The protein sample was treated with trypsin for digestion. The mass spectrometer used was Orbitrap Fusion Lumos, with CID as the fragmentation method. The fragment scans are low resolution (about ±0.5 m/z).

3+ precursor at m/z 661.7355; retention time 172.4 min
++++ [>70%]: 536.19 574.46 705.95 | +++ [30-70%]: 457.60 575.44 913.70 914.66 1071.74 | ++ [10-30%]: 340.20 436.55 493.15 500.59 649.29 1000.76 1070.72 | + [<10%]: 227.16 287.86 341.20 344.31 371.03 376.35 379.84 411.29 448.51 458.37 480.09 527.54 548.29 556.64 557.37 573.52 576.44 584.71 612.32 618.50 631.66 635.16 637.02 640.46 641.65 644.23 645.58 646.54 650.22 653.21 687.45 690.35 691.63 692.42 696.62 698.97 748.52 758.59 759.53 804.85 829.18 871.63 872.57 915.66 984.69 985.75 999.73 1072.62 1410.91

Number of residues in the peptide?
Peptide length = 15 residues.

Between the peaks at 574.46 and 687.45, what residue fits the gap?
Between the peaks lies a gap of 112.99, matching leucine or isoleucine (L/I), for which the residue mass is 113.08.

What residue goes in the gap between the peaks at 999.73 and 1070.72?
The residue mass of alanine (A) is 71.04, which matches the gap of 70.99.

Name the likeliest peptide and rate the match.
(tmt)-GAVSTLLQAPELPTK(tmt) (confidence 99%)

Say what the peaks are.
536.19 (b9^2), 574.46 (y3), 457.60 (y6^2), 913.70 (y6), 575.44 (y3 iso1), 1070.72 (b9), 436.55 (b7^2), 649.29 (b11^2), 493.15 (y7^2), 340.20 (b2-18), 500.59 (b8^2), 758.59 (b6), 999.73 (b8), 376.35 (y1), 871.63 (b7), 759.53 (b6 iso1), 687.45 (y4), 287.86 (y3^2), 645.58 (b5), 344.31 (y4^2), 984.69 (y7), 696.62 (b12-18^2), 985.75 (y7 iso1)